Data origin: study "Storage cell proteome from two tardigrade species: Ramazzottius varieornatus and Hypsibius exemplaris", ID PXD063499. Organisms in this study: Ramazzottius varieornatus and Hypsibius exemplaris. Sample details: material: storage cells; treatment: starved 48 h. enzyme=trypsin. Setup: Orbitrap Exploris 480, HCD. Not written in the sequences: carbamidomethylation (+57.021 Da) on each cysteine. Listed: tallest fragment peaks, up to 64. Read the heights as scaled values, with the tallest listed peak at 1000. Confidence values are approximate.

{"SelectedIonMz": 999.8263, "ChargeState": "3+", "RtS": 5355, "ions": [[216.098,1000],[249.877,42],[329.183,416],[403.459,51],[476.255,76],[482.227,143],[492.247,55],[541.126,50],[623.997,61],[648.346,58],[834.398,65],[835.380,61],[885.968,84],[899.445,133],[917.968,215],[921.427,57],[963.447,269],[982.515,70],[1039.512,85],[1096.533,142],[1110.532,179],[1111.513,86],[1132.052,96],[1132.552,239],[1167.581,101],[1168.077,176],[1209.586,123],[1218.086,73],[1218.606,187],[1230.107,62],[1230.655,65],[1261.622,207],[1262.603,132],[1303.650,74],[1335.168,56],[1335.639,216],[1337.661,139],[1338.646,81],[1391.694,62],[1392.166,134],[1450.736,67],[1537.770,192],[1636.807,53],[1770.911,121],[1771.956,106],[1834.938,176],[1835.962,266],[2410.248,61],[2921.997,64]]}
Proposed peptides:
1) SQIFSTAADNQPTVSIQVFEGERPM[Oxidation]TK [0.99]
Modified residues: oxidation on M25 | Theoretical neutral mass: 2996.4550 Da | Error: +0.7 ppm | Intensity explained: 67% | Cleavages seen: 19 of 26 | Precursor neutral mass: 2996.457 Da
Marked peaks: y4 = 492.247, y5 +R = 648.346, y7 +GE = 834.398, y8 +E = 963.447, y8++ = 482.227, y9 +F = 1110.532, y10 +V = 1209.586, y11 +Q = 1337.661, y12 +I = 1450.736, y13 +S = 1537.770, y14 +V = 1636.807, y16 +PT = 1834.938, y16++ = 917.968, y19++ +DNQ = 1096.533, y20++ +A = 1132.052, y21++ +A = 1167.581, y22++ +T = 1218.086, y23++ +S = 1261.622, y24++ +F = 1335.168, y25++ +I = 1391.694, b2 +SQ = 216.098, b3 +I = 329.183, b4 +F = 476.255, b9 = 921.427, y16-CH4SO++ = 885.968, y20++ isotope = 1132.552, y21++ isotope = 1168.077